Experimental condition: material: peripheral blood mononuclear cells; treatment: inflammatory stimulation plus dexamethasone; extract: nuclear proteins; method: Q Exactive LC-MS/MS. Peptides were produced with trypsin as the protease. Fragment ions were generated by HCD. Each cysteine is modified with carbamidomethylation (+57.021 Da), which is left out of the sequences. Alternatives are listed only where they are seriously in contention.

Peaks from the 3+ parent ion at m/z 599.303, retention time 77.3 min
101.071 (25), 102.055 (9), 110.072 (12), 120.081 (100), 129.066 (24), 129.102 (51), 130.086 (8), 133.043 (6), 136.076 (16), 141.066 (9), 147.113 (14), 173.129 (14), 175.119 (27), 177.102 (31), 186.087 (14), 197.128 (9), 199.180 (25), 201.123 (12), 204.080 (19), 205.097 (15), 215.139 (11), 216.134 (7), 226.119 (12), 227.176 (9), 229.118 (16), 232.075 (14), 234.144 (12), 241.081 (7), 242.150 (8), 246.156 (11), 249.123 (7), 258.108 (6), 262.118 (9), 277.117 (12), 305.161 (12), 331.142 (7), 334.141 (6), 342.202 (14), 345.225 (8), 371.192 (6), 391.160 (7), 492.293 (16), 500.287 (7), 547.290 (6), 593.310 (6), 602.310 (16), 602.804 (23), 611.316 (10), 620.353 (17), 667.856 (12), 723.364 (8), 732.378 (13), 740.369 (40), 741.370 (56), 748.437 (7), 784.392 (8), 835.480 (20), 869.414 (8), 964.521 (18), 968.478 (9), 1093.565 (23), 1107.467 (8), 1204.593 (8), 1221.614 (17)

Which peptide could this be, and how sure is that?
AGGFEIQEESKQFVAR, probability 99%

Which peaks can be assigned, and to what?
175.119 y_1
246.156 y_2
345.225 y_3
492.293 y_4
620.353 y_5
835.480 y_7
964.521 y_8
1093.565 y_9
547.290 y_9 2+
1221.614 y_10
611.316 y_10 2+
667.856 y_11 2+
732.378 y_12 2+
129.066 b_2
186.087 b_3
1204.593 y_10-NH3
602.310 y_10-H2O 2+
602.804 y_10-NH3 2+
101.071 a_2
177.102 internal-GF-CO
205.097 internal-GF
216.134 internal-SK
242.150 internal-IQ
249.123 internal-FE-CO
258.108 internal-QE
262.118 internal-GGF
277.117 internal-FE
334.141 internal-GFE
371.192 internal-EIQ
391.160 internal-GGFE
102.055 imm(E)
120.081 imm(F)

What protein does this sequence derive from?
Protein mono-ADP-ribosyltransferase PARP9 (PARP9, Q8IXQ6), residues 156 to 171.

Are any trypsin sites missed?
It contains 1, located after K11.

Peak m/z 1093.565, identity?
Peak m/z 1093.565 -> y_9: the last 9 residues (EESKQFVAR), charge 1+.